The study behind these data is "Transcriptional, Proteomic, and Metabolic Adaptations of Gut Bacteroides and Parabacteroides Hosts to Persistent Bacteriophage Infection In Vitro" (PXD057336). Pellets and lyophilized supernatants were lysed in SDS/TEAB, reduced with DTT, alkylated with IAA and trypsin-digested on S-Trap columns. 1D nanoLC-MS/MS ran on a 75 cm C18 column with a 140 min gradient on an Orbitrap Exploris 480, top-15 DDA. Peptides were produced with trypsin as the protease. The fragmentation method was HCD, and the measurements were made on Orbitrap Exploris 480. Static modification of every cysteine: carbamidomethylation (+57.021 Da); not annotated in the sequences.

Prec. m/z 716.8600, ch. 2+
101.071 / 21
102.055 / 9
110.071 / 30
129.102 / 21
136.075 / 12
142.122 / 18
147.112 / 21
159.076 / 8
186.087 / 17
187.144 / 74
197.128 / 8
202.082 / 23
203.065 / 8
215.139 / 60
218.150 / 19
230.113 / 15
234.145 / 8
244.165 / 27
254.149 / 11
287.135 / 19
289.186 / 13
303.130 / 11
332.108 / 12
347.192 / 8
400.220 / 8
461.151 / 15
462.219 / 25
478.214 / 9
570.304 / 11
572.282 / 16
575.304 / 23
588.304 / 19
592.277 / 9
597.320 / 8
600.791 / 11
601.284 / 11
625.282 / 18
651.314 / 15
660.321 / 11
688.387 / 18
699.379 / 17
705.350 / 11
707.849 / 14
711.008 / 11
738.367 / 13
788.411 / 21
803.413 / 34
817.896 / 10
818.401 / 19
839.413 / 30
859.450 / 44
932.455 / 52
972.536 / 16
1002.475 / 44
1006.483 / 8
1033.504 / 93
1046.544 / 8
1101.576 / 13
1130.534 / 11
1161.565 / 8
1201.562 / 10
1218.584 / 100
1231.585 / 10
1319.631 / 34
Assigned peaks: 147.112 = y1, 218.150 = y2, 347.192 = y3, 462.219 = y4, 575.304 = y5, 688.387 = y6, 803.413 = y7, 932.455 = y8, 1033.504 = y9, 1161.565 = y10, 1218.584 = y11, 1319.631 = y12, 660.321 = y12²⁺, 215.139 = b2, 400.220 = b4, 129.102 = y1-H2O, 572.282 = y10-H2O²⁺, 1201.562 = y11-NH3, 600.791 = y11-H2O²⁺, 601.284 = y11-NH3²⁺, 651.314 = y12-H2O²⁺, 197.128 = b2-H2O, 254.149 = b3-H2O, 187.144 = a2, 244.165 = a3, 707.849 = parent-H2O²⁺, 159.076 = internal TG, 186.087 = internal GQ, 230.113 = internal QT, 287.135 = internal TGQ, 101.071 = imm. Q, 102.055 = imm. E
Best candidate: ITGQTEDLLDEAK
Posterior probability: 99%
Next best: -
Elemental formula: C60H101N15O25 | Share of listed intensity explained: 62% | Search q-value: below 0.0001